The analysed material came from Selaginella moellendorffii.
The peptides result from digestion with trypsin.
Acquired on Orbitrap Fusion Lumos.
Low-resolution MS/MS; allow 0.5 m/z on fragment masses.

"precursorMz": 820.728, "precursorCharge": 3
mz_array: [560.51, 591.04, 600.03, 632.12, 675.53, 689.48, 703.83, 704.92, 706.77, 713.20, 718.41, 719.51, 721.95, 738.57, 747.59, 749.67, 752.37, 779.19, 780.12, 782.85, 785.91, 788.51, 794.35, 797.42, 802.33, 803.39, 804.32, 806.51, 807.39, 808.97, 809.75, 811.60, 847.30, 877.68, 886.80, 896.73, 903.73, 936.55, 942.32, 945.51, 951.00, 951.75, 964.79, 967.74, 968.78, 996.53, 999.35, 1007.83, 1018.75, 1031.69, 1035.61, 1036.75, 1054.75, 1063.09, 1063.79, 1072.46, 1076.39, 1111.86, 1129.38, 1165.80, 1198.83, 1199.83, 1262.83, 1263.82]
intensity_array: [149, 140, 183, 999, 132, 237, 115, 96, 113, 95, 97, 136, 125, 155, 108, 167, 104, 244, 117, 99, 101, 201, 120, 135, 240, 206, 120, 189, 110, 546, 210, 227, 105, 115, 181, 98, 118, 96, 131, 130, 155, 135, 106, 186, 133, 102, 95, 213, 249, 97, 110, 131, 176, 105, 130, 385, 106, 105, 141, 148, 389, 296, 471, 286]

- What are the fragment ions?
    560.51 y5+
  689.48 y6+
  903.73 y8+
  1018.75 y9+
  1165.80 y10+
  1262.83 y11+
  632.12 y11++
  675.53 y12++
  747.59 y14++
  749.67 b7+
  896.73 b8+
  967.74 b9+
  1054.75 b10+
  1111.86 b11+
  1198.83 b12+
  600.03 b12++
  886.80 b17++
  1007.83 b19++
  1072.46 b20++
  1129.38 b21++
  1036.75 b10-H2O+
  968.78 b9+ iso1
  1199.83 b12+ iso1
  1263.82 y11+ iso1

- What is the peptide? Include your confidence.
  NVGDHIIFASGSPFDDVELENGK - 99%

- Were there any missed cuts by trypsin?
  No, none.